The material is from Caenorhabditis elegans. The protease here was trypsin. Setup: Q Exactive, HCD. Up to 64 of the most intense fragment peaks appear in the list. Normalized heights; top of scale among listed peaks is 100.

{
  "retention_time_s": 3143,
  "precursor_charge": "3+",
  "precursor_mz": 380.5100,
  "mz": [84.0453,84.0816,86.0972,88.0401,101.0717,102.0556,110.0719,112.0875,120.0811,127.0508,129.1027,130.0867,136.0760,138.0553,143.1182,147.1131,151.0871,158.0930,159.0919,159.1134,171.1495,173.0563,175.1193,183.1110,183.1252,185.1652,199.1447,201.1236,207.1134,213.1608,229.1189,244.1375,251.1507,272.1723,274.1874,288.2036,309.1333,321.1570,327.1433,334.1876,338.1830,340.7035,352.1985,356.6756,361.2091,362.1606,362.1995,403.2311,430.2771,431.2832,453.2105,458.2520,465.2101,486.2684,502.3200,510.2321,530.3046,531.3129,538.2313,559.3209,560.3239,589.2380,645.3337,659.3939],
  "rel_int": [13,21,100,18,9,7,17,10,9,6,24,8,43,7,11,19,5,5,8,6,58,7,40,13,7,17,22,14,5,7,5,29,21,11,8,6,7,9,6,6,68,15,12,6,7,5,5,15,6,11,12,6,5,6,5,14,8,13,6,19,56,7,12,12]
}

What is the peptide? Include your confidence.
LHTYDGDYR
Confidence: 99%

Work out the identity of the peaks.
86.10 = imm L/I | 338.18 = y2 | 136.08 = imm Y | 175.12 = y1 | 251.15 = b2 | 88.04 = imm D | 110.07 = imm H | 510.23 = y4 | 352.20 = b3 | 453.21 = y3 | 112.09 = imm R-NH3 | 321.16 = y2-NH3 | 334.19 = b3-H2O | 158.09 = y1-NH3

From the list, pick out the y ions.
y1, y2, y3 and y4.

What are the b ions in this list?
b2 and b3.